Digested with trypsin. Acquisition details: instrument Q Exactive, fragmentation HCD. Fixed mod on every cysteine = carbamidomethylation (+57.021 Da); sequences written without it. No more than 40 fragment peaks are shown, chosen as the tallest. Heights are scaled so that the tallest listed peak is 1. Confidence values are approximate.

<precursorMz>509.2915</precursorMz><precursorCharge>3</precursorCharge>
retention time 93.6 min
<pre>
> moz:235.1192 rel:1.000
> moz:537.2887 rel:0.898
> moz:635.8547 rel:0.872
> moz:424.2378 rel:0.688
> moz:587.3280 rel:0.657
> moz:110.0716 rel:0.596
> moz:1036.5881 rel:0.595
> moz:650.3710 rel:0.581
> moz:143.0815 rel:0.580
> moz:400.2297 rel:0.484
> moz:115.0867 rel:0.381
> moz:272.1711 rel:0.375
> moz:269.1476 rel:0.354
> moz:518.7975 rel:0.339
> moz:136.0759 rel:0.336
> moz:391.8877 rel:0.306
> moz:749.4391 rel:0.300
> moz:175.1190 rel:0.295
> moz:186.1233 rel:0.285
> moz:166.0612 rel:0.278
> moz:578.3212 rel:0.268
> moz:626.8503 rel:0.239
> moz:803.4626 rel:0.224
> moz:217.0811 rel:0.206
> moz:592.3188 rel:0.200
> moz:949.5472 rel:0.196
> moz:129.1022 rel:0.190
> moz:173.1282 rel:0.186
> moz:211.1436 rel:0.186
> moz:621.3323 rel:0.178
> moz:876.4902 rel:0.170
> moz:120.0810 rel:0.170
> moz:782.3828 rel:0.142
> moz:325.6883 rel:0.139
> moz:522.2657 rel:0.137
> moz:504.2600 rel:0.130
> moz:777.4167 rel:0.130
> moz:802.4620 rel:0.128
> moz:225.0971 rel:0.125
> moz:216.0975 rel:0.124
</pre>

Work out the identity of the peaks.
175.1190 (y1), 272.1711 (y2), 400.2297 (y3), 537.2887 (y4), 269.1476 (y4++), 650.3710 (y5), 325.6883 (y5++), 749.4391 (y6), 949.5472 (y8), 1036.5881 (y9), 518.7975 (y9++), 587.3280 (y10++), 635.8547 (y11++), 424.2378 (y11+++), 143.0815 (b2), 777.4167 (b8), 876.4902 (b9), 578.3212 (y10-H2O++), 626.8503 (y11-H2O++), 115.0867 (a2), 211.1436 (int LP), 225.0971 (int HS), 235.1192 (int PH), 522.2657 (int PHSSI), 621.3323 (int PHSSIV), 110.0716 (imm. H)

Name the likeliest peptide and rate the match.
AALPHSSIVLHQPR - 0.99